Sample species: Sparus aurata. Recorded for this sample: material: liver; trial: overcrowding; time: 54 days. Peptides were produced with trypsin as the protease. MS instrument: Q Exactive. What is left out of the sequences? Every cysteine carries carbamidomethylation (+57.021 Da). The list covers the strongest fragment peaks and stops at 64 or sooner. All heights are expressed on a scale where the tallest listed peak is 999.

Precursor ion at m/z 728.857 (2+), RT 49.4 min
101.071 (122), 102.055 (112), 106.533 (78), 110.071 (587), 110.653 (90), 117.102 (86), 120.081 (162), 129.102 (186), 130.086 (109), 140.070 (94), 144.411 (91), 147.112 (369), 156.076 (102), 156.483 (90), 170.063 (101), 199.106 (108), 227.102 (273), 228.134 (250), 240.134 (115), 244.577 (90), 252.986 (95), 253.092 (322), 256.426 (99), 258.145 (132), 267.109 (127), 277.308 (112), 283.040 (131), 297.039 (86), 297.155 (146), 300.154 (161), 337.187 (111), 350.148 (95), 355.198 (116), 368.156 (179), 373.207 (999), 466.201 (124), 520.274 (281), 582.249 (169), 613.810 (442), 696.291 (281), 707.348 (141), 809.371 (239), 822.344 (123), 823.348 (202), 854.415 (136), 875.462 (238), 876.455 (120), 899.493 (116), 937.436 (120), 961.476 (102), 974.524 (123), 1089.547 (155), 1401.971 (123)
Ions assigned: 101.071 immonium Q, 102.055 immonium E, 110.071 immonium H, 120.081 immonium F, 129.102 y1-H2O+, 130.086 y1-NH3+, 147.112 y1+, 199.106 internal PE-CO, 227.102 internal PE, 228.134 internal NI, 253.092 internal HD, 258.145 y2-H2O+, 267.109 internal EH, 350.148 b3-H2O+, 355.198 y3-H2O+, 368.156 b3+, 373.207 y3+, 466.201 internal HDVN, 520.274 y4+, 582.249 b5+, 613.810 y10++, 696.291 b6+, 809.371 b7+, 875.462 y7+, 937.436 b8+, 974.524 y8+, 1089.547 y9+
Ranking: {"TEHDVNIQFPEK": 0.99}
Modifications: none
Chemical formula: C64H97N17O22
Monoisotopic mass: 1455.6994 Da
Share of listed intensity explained: 69%
Protein: Vigilin (HDLBP, A0A671VJ82)
Protein positions: 1083-1094
Species: Sparus aurata
Observed mass: 1455.699 Da